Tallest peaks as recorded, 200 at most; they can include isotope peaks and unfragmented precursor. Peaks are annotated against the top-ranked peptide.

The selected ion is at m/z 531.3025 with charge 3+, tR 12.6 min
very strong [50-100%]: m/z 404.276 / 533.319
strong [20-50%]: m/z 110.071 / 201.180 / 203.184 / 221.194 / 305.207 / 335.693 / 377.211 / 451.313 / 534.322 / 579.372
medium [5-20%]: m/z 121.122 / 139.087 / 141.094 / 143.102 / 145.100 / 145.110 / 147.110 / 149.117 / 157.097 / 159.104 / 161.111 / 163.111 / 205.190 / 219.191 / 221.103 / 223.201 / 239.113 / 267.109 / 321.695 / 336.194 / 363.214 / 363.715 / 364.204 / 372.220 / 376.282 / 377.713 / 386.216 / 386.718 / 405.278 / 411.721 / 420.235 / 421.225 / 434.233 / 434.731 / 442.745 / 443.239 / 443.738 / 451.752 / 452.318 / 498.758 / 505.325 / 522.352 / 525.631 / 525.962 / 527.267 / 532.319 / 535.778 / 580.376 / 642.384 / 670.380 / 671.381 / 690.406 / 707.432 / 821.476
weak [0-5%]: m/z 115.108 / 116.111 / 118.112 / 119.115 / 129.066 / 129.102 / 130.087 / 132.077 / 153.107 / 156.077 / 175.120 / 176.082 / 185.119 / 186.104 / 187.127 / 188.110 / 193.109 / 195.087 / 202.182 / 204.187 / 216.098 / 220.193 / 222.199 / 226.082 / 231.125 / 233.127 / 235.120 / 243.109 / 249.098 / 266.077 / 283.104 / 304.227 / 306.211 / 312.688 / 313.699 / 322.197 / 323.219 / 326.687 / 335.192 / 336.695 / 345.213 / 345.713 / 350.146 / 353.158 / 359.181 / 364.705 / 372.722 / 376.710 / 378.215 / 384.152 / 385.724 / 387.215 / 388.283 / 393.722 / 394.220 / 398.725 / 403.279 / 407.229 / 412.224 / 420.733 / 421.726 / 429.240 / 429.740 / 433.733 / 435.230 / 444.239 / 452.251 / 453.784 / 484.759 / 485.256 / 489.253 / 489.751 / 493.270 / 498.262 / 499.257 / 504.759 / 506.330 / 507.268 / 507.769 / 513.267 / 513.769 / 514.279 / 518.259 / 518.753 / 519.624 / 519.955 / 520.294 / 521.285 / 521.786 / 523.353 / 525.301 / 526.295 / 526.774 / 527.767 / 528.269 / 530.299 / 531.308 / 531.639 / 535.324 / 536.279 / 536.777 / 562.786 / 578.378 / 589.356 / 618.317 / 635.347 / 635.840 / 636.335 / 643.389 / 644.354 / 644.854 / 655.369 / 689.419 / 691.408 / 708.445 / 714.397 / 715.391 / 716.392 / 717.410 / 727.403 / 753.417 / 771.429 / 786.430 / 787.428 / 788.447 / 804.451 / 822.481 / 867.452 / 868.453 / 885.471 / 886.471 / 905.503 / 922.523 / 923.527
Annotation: 451.31 y1 +K[+304.2054] | 522.35 y2 +A | 579.37 y3 +G | 707.43 y4 +Q | 821.48 y5 +N | 922.52 y6 +T | 404.28 b1 +[+304.2054]-V | 533.32 b2 +E | 670.38 b3 +H | 335.69 b3++ | 771.43 b4 +T | 386.22 b4++ | 885.47 b5 +N | 443.24 b5++ | 507.27 b6++ +Q | 535.78 b7++ +G | 689.42 y4-H2O | 690.41 y4-NH3 | 804.45 y5-NH3 | 905.50 y6-NH3 | 521.29 y7-H2O++ | 521.79 y7-NH3++ | 326.69 b3-H2O++ | 753.42 b4-H2O | 377.21 b4-H2O++ | 867.45 b5-H2O | 434.23 b5-H2O++ | 498.26 b6-H2O++ | 498.76 b6-NH3++ | 526.77 b7-H2O++ | 527.27 b7-NH3++ | 562.79 b8-NH3++ | 376.28 a1 | 505.33 a2 | 642.38 a3 | 525.30 precursor-H2O+++ | 525.63 precursor-NH3+++ | 129.07 GA internal | 216.10 TN internal | 221.10 HT-H2O internal | 239.11 HT internal | 243.11 NQ internal | 249.10 EH-H2O internal | 267.11 EH internal | 353.16 HTN internal | 110.07 Imm-H | 115.11 reporter | 116.11 reporter | 118.11 reporter | 119.12 reporter | 121.12 reporter | 336.19 b3++ isotope | 336.70 b3++ 2nd isotope | 377.71 b4-H2O++ isotope | 378.22 b4-H2O++ 2nd isotope | 386.72 b4++ isotope | 405.28 b1 isotope | 434.73 b5-H2O++ isotope | 435.23 b5-H2O++ 2nd isotope | 443.74 b5++ isotope | 444.24 b5++ 2nd isotope | 452.32 y1 isotope | 499.26 b6-NH3++ isotope | 506.33 a2 isotope | 507.77 b6++ isotope | 523.35 y2 isotope | 525.96 precursor-NH3+++ isotope | 526.30 precursor-NH3+++ 2nd isotope | 527.77 b7-NH3++ isotope | 528.27 b7-NH3++ 2nd isotope | 534.32 b2 isotope | 535.32 b2 2nd isotope | 536.28 b7++ isotope | 536.78 b7++ 2nd isotope | 580.38 y3 isotope | 643.39 a3 isotope | 671.38 b3 isotope | 691.41 y4-NH3 isotope | 822.48 y5 isotope | 868.45 b5-H2O isotope | 886.47 b5 isotope | 923.53 y6 isotope
Assignment: [+304.2054]-VEHTNQGAK[+304.2054] (0.99)
Modifications: an iTRAQ 8-plex tag on the N-terminus and an iTRAQ 8-plex tag on K9
Molecular formula: C54[13C]14H114N20[15N]2O21
Monoisotopic mass: 1590.8939 Da
Intensity explained: 59%
Backbone bonds with an ion: 8 of 8
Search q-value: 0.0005
Neutral mass: 1590.886 Da
Order taken from the database: none

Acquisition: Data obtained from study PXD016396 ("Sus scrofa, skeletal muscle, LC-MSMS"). This one is from Sus scrofa domesticus. Sample details: run type: fraction series; strain: Duroc x Landrace x Large White crossbred; material: longissimus dorsi skeletal muscle; multiplexed diets: control (1.31% lysine), lysine deficiency (0.83% lysine), lysine rescue, pooled reference; fraction: 10. Cleaved with trypsin. Acquisition: HCD on Orbitrap Fusion.